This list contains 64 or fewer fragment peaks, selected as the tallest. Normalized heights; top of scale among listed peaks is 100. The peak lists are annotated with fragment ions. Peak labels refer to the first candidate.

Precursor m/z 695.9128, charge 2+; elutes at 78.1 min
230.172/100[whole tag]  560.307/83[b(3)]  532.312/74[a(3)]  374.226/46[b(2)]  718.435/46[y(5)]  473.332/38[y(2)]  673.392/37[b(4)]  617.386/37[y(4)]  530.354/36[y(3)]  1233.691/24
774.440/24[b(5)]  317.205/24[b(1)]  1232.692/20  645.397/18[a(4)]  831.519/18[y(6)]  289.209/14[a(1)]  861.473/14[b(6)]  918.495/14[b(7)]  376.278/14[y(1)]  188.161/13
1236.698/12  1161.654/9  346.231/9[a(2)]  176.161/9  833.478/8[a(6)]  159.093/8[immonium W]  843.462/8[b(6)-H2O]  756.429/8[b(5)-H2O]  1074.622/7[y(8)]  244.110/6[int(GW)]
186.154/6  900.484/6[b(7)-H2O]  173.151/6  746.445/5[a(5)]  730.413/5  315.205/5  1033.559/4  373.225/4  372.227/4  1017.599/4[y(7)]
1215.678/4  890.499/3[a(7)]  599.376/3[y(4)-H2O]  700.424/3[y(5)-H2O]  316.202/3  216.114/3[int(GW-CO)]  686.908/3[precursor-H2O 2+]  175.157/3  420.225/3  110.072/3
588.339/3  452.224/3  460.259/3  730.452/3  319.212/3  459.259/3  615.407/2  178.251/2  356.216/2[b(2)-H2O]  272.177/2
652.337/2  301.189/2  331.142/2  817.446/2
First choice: [+229.1629]-SGWITSGPK[+229.1629] [firm]
Modifications: a TMT 6/10/11-plex tag on the N-terminus and a TMT 6/10/11-plex tag on K9
Formula: C58[13C]8H105N13[15N]2O17
Calculated monoisotopic mass: 1389.8022 Da
Intensity explained: 81%
From protein: DegT/DnrJ/EryC1/StrS aminotransferase (Dhaf_1037, B8FZM3)
Species: Desulfitobacterium hafniense
Residues whose order the peaks leave open: none

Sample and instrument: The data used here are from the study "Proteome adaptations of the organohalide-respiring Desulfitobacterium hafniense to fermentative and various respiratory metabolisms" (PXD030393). organism=Desulfitobacterium hafniense DCB-2. Experimental condition: strain: DCB-2; material: cells; extract: OFF-Gel peptide fraction; fraction: 12. Peptides were generated by digestion with trypsin. The instrument was Orbitrap Fusion Lumos, and the fragmentation method was HCD.